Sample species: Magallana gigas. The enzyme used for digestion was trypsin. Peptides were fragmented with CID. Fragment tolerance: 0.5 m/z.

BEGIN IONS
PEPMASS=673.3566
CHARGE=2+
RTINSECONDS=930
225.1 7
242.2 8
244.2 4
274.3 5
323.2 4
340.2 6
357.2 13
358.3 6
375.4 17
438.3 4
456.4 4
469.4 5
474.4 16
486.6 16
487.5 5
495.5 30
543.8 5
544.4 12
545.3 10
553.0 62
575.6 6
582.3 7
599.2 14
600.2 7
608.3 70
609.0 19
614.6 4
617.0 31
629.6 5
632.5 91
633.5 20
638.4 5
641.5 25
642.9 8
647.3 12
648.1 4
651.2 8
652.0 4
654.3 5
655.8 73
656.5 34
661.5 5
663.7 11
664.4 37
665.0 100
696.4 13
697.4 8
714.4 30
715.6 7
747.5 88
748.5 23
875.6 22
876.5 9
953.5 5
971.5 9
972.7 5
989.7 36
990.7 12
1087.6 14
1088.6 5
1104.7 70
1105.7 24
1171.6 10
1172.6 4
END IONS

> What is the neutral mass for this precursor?
The value is 1344.699 Da, the product of (m/z − 1.00728) and 2.

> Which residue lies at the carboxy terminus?
R, arginine.

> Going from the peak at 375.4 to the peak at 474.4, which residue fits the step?
Gap of 99.0 observed, consistent with residue mass 99.1 for valine (V).

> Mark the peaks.
274.3 y2 +VR, 375.4 y3 +T, 474.4 y4 +V, 575.6 y5 +T, 632.5 y6 +G, 747.5 y7 +D, 875.6 y8 +K, 438.3 y8^2, 989.7 y9 +N, 495.5 y9^2, 1104.7 y10 +D, 553.0 y10^2, 617.0 y11^2 +Q, 242.2 b2 +IQ, 357.2 b3 +D, 714.4 b6 +NKD, 971.5 b9 +GTV, 1171.6 b11 +TV, 456.4 y4-H2O, 614.6 y6-H2O, 1087.6 y10-NH3, 543.8 y10-H2O^2, 225.1 b2-NH3, 340.2 b3-NH3, 582.3 b5-NH3, 696.4 b6-H2O, 486.6 y9-H2O^2 or b9^2, 664.4 prec-H2O^2, 633.5 y6 13C, 715.6 b6 13C, 748.5 y7 13C, 876.5 y8 13C, 990.7 y9 13C, 1088.6 y10-NH3 13C, 1105.7 y10 13C, 1172.6 b11 13C

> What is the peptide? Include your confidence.
IQDNKDGTVTVR (confidence 99%)

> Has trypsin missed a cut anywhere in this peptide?
1 left uncut: after K5.

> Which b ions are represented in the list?
b2, b3, b6, b9 and b11.